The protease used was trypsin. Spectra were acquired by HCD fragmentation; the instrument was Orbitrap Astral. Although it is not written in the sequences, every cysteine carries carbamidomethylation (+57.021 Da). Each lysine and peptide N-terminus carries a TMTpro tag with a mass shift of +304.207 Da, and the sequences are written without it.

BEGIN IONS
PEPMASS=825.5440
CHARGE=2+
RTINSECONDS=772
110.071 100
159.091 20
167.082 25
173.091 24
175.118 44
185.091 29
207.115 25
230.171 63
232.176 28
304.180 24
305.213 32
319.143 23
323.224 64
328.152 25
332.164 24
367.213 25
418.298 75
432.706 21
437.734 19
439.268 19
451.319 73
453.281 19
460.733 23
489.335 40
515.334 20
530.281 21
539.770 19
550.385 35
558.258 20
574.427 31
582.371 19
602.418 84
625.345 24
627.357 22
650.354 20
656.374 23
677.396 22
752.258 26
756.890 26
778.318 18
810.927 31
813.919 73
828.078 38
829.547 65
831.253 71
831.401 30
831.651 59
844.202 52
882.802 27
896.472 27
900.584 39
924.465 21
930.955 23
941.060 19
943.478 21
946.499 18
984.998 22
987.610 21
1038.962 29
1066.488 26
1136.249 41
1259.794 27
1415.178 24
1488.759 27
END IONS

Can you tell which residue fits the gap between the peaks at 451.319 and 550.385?
Gap of 99.066 observed, consistent with residue mass 99.068 for valine (V).

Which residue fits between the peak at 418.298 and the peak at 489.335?
The peaks are 71.037 apart, matching alanine (A) with residue mass 71.037.

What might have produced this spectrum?
LALLNASLVK 0.99

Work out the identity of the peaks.
305.213 [tag ion] | 418.298 [b1] | 451.319 [y1] | 489.335 [b2] | 550.385 [y2] | 574.427 [a3] | 602.418 [b3] | 829.547 [b5] | 900.584 [b6] | 987.610 [b7]

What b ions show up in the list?
b1, b2, b3, b5, b6 and b7.